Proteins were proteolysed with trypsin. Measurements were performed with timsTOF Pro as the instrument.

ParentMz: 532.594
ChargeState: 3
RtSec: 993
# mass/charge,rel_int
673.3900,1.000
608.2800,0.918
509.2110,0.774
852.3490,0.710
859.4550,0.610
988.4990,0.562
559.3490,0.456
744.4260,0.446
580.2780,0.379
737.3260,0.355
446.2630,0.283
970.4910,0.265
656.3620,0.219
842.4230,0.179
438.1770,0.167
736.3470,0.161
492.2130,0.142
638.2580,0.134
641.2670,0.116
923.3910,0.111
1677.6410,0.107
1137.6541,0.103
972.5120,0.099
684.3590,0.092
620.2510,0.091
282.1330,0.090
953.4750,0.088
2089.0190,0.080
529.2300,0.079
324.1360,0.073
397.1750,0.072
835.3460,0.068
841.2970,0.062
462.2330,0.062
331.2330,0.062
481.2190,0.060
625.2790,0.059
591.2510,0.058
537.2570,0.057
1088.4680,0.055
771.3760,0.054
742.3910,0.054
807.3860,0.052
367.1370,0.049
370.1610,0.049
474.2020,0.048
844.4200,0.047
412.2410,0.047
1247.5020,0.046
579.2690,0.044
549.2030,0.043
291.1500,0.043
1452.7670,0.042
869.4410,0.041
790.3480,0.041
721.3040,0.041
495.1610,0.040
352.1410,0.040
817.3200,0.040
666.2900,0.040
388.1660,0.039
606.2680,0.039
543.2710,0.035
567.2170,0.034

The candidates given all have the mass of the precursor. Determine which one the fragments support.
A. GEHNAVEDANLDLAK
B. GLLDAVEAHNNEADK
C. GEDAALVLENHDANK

Answer: A
Matches (b and y ions) = 14 for A, 0 for B and 0 for C.

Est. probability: 99%
Fragment ions: 324.1360 b3, 331.2330 y3, 438.1770 b4, 446.2630 y4, 481.2190 a5, 509.2110 b5, 559.3490 y5, 591.2510 b6-17, 608.2800 b6, 656.3620 y6-17, 673.3900 y6, 737.3260 b7, 744.4260 y7, 842.4230 y8-17, 852.3490 b8, 859.4550 y8, 923.3910 b9, 970.4910 y9-18, 988.4990 y9